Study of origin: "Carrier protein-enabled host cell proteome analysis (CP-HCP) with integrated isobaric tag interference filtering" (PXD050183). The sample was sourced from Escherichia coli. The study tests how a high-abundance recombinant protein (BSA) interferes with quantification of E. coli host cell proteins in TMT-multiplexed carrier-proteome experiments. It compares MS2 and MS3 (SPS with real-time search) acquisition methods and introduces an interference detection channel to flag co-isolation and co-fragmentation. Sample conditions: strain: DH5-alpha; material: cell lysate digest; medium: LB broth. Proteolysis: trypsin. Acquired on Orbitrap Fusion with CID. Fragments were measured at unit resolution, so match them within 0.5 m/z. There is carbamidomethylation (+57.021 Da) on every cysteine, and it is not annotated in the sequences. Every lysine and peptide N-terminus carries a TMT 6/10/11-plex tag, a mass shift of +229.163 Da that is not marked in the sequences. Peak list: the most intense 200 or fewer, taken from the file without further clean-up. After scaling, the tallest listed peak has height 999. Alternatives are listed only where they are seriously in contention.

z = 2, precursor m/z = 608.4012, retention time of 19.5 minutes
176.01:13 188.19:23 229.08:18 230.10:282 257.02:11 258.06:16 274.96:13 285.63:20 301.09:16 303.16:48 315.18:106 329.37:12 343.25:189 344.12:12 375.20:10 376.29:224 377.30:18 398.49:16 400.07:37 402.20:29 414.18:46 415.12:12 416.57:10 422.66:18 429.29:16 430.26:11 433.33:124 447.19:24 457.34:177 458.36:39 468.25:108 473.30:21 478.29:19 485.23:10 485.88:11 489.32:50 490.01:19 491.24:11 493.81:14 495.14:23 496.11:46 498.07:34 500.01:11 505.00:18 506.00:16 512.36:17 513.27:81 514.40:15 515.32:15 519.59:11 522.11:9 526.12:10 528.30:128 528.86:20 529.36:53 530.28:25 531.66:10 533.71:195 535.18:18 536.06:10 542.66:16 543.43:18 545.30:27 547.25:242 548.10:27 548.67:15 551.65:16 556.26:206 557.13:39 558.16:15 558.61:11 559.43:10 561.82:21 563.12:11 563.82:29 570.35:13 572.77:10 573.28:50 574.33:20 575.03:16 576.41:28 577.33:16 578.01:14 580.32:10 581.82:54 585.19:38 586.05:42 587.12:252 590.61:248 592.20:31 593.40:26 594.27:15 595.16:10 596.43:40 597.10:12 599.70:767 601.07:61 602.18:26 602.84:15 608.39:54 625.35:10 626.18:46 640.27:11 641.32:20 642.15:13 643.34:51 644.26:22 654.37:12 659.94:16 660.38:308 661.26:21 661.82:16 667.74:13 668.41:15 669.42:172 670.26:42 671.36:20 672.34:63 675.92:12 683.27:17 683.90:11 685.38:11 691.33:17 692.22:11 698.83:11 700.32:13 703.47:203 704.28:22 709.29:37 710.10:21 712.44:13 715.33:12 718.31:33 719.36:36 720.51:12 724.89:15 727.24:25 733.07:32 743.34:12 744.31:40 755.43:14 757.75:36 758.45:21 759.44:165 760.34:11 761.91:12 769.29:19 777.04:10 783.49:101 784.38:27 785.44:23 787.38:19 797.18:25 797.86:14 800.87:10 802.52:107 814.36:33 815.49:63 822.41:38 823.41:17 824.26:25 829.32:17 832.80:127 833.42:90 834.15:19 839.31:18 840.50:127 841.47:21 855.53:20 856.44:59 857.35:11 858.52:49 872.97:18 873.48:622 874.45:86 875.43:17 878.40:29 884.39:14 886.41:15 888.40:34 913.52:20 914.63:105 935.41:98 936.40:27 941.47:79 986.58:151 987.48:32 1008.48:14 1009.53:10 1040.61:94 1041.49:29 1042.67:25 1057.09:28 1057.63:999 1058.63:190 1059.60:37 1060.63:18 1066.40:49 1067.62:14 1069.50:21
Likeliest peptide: INVINGK [99%]
Mods: only the fixed ones
Theoretical neutral mass: 1214.7753 Da
Share of listed intensity explained: 38%
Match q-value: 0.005
Source protein: Outer membrane protein Slp (slp, P37194)
Stretches of unproven order: none
Peak identities: 315.18 a1 | 343.25 b1 | 376.29 y1 | 377.30 y1 M+1 | 433.33 y2 | 457.34 b2 | 458.36 b2 M+1 | 528.30 a3 | 547.25 y3 | 548.10 y3 M+1 | 556.26 b3 | 557.13 b3 M+1 | 599.70 p-18^2 | 643.34 y4-17 | 644.26 y4-17 M+1 | 660.38 y4 | 661.26 y4 M+1 | 669.42 b4 | 670.26 b4 M+1 | 759.44 y5 | 760.34 y5 M+1 | 783.49 b5 | 784.38 b5 M+1 | 822.41 b6-18 | 823.41 b6-18 M+1 | 840.50 b6 | 841.47 b6 M+1 | 856.44 y6-17 | 857.35 y6-17 M+1 | 873.48 y6 | 874.45 y6 M+1